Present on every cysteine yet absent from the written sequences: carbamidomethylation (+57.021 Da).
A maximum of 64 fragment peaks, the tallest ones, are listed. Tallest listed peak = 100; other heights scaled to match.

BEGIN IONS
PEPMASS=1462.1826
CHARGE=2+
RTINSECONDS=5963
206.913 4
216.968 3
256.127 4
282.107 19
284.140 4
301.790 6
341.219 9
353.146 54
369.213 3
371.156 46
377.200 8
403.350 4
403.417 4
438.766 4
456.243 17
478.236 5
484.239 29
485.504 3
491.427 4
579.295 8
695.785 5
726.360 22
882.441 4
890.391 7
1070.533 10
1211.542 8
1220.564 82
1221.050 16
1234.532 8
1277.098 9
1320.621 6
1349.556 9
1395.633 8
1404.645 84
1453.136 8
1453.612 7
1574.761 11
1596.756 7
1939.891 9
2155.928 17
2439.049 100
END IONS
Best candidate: DPSAIPWSETGADYIVESTGVFTTTEK + a sodium ion in place of a proton (+21.982 Da) (site open)
ID confidence: low, 40%
Alternative assignments: something else (low, 60%)
Precursor neutral mass: 2922.351 Da
Fragment matches: y3 at 377.200, y5 at 579.295, y6 at 726.360, y8 at 882.441, y10 at 1070.533, y12 at 1320.621, y14 at 1596.756, y22 2+ at 1220.564, y23 2+ at 1277.098, y26 2+ at 1404.645, b4 at 371.156, b5 at 484.239, y22-H2O 2+ at 1211.542, y26-H2O 2+ at 1395.633, b3-H2O at 282.107, b4-H2O at 353.146, a5 at 456.243, prec-H2O 2+ at 1453.136, int(PSA) at 256.127, int(PSAI) at 369.213

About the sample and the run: Species of origin: Sordaria macrospora. enzyme=trypsin.